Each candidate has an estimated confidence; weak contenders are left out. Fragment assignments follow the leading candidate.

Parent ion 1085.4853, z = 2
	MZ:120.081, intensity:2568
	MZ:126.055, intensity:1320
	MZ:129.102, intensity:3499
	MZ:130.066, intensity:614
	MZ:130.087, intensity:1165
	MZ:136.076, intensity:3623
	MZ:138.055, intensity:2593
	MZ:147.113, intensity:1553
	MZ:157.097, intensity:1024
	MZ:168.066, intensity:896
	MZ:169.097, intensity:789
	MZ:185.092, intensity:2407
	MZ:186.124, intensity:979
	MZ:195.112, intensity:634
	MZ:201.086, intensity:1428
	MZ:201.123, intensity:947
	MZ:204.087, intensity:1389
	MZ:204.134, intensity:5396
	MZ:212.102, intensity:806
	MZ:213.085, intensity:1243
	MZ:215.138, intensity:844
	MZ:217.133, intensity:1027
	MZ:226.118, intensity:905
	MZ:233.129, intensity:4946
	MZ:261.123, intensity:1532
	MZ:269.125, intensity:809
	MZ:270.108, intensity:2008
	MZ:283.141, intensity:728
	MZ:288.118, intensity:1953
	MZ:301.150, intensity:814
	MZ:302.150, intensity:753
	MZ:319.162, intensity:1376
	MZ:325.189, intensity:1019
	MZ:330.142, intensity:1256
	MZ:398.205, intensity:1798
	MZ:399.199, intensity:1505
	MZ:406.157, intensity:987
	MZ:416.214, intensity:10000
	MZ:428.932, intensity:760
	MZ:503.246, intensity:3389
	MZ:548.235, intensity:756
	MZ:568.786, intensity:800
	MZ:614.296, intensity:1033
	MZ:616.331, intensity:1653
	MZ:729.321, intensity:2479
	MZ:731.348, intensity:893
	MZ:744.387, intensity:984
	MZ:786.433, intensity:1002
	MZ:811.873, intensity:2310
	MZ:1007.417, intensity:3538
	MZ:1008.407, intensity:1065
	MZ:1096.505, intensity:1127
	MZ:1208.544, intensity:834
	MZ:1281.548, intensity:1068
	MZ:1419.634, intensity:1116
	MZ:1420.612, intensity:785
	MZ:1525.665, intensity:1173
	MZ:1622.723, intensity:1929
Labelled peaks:
* 147.11 = y1+ +K
* 204.13 = y2+ +G
* 319.16 = y3+ +D
* 416.21 = y4+ +P
* 503.25 = y5+ +S
* 616.33 = y6+ +L
* 731.35 = y7+ +D
* 1281.55 = y13+
* 1525.67 = y15+ +PF
* 1622.72 = y16+ +P
* 811.87 = y16++
* 201.09 = b2+ +AE
* 288.12 = b3+ +S
* 548.24 = b5+ +PY
* 129.10 = y1-H2O+
* 130.09 = y1-NH3+
* 186.12 = y2-H2O+
* 301.15 = y3-H2O+
* 398.21 = y4-H2O+
* 270.11 = b3-H2O+
* 157.10 = internal SP-CO
* 185.09 = internal SP
* 195.11 = internal PP
* 201.12 = internal LS
* 213.09 = internal PD
* 233.13 = internal PY-CO
* 261.12 = internal PY
* 302.15 = internal PFG
* 399.20 = internal PPFG
* 120.08 = imm. F
* 136.08 = imm. Y
Sequence: AESPYPPFGGASDYDLSPDGK
Match confidence: almost certain
Could also be: none in contention
Modifications: none | Calculated monoisotopic mass: 2168.9538 Da | Cleavages seen: 12 of 20 | Measured neutral mass: 2168.956 Da | Stretches of unproven order: A1-E2, P4-Y5, P7-F8, G9-Y14

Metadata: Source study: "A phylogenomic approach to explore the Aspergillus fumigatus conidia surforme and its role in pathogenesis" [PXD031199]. Conditions of this sample: material: conidial surface peptides (trypsin shaving); medium: potato dextrose agar. Cleaved with trypsin. The mass spectrometer was Q Exactive HF.